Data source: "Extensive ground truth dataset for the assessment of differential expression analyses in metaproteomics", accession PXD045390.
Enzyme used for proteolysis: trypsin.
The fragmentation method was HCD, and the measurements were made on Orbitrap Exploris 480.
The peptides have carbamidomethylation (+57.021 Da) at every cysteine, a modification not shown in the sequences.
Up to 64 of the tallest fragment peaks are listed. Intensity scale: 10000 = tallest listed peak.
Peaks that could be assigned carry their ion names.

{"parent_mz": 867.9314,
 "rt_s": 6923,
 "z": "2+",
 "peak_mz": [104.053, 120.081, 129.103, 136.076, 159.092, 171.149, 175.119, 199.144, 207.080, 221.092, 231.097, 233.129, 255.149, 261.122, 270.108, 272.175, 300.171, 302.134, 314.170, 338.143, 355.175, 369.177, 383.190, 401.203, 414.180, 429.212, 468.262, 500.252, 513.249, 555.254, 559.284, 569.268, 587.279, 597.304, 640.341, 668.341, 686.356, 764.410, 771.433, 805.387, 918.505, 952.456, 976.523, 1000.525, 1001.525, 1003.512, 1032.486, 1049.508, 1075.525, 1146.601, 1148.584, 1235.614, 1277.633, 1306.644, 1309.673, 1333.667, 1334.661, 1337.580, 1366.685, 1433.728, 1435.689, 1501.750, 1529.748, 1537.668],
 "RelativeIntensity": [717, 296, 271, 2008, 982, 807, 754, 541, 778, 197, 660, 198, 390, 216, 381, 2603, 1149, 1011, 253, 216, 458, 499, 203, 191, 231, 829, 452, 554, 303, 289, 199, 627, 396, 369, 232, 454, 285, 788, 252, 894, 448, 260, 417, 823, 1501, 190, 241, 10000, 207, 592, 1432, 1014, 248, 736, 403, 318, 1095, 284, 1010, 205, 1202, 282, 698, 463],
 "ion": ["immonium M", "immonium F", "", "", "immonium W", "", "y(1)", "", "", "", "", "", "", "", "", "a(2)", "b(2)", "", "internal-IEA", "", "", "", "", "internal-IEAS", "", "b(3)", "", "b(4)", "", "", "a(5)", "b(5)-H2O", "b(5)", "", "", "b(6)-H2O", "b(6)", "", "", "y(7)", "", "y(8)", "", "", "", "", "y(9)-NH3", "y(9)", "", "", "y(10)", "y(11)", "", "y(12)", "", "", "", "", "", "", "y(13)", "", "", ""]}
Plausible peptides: {"WIEASVPFPSTMVDR": "99%"}
Modified residues: none; Chemical formula: C79H119N19O23S; Theoretical neutral mass: 1733.8447 Da; Error: +2.0 ppm; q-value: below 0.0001; From protein: Mannitol dehydrogenase (RL0098, Q1MN66); Order not fixed by the main ion series: W1-I2, P9-D14
Likely co-fragmented peptide: VVSLTDRFPMYGYMG [z=2] - b(2) 199.14, y(2) 207.08, b(7) 771.43, b(8) 918.51, b(10) 1146.60, b(12) 1366.69, b(13) 1529.75